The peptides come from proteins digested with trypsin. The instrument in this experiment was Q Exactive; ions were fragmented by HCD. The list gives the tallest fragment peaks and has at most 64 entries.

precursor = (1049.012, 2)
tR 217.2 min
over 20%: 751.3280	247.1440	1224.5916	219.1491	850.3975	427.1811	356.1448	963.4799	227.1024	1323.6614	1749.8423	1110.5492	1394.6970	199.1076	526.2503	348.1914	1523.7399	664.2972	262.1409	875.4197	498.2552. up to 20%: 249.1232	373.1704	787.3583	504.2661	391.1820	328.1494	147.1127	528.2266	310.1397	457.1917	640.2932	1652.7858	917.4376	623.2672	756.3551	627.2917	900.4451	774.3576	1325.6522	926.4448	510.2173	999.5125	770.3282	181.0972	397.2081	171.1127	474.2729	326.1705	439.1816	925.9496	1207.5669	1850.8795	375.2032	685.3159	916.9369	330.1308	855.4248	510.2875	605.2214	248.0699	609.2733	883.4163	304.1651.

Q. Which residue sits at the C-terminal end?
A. It is lysine (K).

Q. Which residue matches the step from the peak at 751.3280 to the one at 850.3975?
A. Observed 99.0695, residue mass 99.0684, matched to valine (V).

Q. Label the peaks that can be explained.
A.
147.1127: y1
262.1409: y2
391.1820: y3
504.2661: y4
664.2972: y5
751.3280: y6
850.3975: y7
963.4799: y8
1110.5492: y9
1224.5916: y10
1323.6614: y11
1394.6970: y12
1523.7399: y13
1652.7858: y14
1749.8423: y15
875.4197: y15++
1850.8795: y16
925.9496: y16++
247.1440: b2
348.1914: b3
373.1704: y3-H2O
1207.5669: y10-NH3
916.9369: y16-H2O++
917.4376: y16-NH3++
685.3159: b6-H2O
756.3551: b7-H2O
855.4248: b8-H2O
219.1491: a2
171.1127: int. AV
181.0972: int. TP-H2O
199.1076: int. TP
227.1024: int. PE
248.0699: int. SC[+57.0215]
249.1232: int. FT
310.1397: int. TPE-H2O
328.1494: int. TPE
330.1308: int. EEA
356.1448: int. PEE
375.2032: int. NFI
427.1811: int. PEEA
457.1917: int. TPEE
474.2729: int. VNFI
526.2503: int. PEEAV
640.2932: int. PEEAVN
926.4448: y16++ iso1

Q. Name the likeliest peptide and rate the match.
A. VFTPEEAVNFIVSC[+57.0215]LEDK (very strong, 99%)

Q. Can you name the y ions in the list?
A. y1, y2, y3, y4, y5, y6, y7, y8, y9, y10, y11, y12, y13, y14, y15 and y16.

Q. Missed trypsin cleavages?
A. There are none.

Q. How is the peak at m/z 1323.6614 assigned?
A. The ion at m/z 1323.6614 is y11, corresponding to the last 11 residues (VNFIVSCLEDK), charge 1+.

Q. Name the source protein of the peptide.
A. Integrin-linked kinase-associated serine/threonine phosphatase 2C (ILKAP, H0Z839), residues 329 to 346.